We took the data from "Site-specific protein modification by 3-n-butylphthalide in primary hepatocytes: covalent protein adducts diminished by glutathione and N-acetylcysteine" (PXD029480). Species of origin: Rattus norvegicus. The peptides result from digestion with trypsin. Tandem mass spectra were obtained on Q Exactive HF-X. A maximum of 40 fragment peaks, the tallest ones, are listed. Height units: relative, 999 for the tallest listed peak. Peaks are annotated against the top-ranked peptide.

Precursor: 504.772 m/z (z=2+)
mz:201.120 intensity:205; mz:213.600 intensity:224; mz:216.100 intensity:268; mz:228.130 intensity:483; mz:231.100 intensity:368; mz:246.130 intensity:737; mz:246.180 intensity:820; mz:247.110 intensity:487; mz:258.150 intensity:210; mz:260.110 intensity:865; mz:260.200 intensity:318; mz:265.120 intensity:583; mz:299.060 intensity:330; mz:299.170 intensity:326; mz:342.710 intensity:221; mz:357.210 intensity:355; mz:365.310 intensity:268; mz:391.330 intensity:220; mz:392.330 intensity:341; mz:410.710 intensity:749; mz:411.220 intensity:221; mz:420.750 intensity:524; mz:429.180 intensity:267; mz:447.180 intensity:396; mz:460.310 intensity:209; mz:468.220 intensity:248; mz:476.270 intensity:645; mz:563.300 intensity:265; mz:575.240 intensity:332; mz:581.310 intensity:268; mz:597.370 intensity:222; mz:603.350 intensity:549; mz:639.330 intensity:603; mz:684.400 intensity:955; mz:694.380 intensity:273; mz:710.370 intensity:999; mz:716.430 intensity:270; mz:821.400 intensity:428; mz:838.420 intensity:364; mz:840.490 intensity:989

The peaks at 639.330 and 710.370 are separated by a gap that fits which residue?
Gap of 71.040 observed, consistent with residue mass 71.037 for alanine (A).

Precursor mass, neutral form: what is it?
Mass (neutral) 1007.529 Da, computed as (m/z − 1.00728) × 2.

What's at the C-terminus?
Lysine, written K.

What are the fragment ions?
y2 = 246.180, b3 = 299.170, y3-H2O = 357.210, y7-H2O++ = 410.710, y4 = 476.270, y5 = 639.330, y6 = 710.370, y7-NH3 = 821.400, y7 = 838.420

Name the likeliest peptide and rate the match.
GLQAYTEVK (confidence 0.99)

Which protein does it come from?
Aldehyde dehydrogenase, mitochondrial (Aldh2, P11884), residues 500 to 508.

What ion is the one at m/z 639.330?
The peak at m/z 639.330 comes from y5, that is, the last 5 residues (YTEVK), charge 1+.

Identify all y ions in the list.
y2, y4, y5, y6 and y7.

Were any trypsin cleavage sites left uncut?
Zero missed sites.